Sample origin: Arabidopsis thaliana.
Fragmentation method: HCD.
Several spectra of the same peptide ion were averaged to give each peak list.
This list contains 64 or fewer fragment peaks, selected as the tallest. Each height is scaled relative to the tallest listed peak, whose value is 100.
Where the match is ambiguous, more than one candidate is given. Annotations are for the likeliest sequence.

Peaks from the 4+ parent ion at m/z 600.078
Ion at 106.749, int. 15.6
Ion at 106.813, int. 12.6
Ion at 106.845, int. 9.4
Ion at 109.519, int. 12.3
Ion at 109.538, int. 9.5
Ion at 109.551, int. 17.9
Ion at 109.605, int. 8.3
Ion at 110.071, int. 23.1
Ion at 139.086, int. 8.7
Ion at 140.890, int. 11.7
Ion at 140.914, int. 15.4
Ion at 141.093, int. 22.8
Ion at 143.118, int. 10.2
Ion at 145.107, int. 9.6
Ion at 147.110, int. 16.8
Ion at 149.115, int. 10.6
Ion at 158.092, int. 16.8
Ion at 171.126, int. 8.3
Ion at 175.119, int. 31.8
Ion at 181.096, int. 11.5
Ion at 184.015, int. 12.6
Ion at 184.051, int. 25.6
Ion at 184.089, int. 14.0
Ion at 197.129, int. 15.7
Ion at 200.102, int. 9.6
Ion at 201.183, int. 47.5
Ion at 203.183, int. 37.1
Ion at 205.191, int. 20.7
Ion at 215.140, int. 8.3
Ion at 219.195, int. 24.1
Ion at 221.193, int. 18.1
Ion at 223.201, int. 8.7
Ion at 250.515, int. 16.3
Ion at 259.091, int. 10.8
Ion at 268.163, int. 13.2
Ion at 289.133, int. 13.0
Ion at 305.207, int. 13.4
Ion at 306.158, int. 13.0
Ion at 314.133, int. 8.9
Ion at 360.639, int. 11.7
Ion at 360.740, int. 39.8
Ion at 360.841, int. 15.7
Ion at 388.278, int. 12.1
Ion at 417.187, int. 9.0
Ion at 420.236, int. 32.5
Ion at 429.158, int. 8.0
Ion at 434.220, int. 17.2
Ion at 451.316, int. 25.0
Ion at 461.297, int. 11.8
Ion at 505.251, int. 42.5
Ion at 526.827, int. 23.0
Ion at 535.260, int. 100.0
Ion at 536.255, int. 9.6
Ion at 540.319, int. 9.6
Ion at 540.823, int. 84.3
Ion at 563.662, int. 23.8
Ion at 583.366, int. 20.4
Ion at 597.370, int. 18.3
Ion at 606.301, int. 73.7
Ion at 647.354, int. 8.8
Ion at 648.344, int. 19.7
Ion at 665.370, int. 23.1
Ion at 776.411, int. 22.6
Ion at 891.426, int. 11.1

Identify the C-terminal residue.
Arginine, written R.

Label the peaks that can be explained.
  175.119 y(1)
  306.158 y(2)
  434.220 y(3)
  505.251 y(4)
  606.301 y(5)
  776.411 y(7)
  891.426 y(8)
  420.236 b(1)
  535.260 b(2)
  648.344 b(3)
  540.823 b(4)++
  597.370 b(5)++
  158.092 y(1)-NH3
  289.133 y(2)-NH3
  417.187 y(3)-NH3
  314.133 int PTD
  429.158 int PTDD
  305.207 tag ion
  536.255 b(2) 13C

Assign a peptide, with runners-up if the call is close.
{"[iTRAQ8plex]-DDLK[iTRAQ8plex]LPTDDGLTAQMR": "confident"}

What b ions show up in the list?
b1, b2, b3, b4 and b5.

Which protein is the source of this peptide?
Eukaryotic translation initiation factor 5A-2 (ELF5A-2, Q93VP3), residues 112 to 127.